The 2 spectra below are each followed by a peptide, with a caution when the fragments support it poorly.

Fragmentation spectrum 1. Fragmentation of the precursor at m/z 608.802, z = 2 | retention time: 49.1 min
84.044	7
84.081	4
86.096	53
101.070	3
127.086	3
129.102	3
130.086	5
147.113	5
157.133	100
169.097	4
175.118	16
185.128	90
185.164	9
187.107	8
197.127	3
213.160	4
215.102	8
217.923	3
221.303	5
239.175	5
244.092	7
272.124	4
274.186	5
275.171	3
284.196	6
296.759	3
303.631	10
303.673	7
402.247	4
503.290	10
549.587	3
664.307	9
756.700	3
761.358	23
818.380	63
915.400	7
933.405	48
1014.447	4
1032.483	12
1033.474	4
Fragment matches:
86.096 → Imm-L/I
157.133 → a2
175.118 → y1
185.128 → b2
185.164 → internal LV-CO
187.107 → internal VD-CO
213.160 → internal LV
215.102 → internal VD
272.124 → internal VDG
274.186 → y2
284.196 → b3
664.307 → y5
761.358 → y6
818.380 → y7
915.400 → y8-H2O
933.405 → y8
1032.483 → y9
Candidates, best first:
* ALVDGPC(cam)TQ(deam)VR (75%)

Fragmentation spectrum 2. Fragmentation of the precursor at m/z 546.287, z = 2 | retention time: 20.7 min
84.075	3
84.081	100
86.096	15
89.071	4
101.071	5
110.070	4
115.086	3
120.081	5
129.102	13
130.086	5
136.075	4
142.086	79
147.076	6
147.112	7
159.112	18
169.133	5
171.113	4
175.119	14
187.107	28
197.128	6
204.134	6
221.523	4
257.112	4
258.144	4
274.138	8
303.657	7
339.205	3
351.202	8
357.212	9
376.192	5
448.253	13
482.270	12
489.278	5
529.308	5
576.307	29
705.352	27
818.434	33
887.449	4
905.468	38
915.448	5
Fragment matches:
86.096 → Imm-L/I
159.112 → a1
175.119 → y1
257.112 → b2-NH3
274.138 → b2
376.192 → y3
489.278 → y4
576.307 → y5
705.352 → y6
818.434 → y7
887.449 → y8-H2O
905.468 → y8
Candidates, best first:
* K(cm)SLESINSR (75%)

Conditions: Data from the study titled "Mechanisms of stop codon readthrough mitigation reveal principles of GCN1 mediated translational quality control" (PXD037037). Species in the dataset: Caenorhabditis elegans and Homo sapiens. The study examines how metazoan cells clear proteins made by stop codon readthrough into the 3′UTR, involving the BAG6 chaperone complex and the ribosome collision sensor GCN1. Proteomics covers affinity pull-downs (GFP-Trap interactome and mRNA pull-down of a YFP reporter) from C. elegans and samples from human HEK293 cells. Cleaved with trypsin. Instrument and fragmentation method: Q Exactive HF, HCD.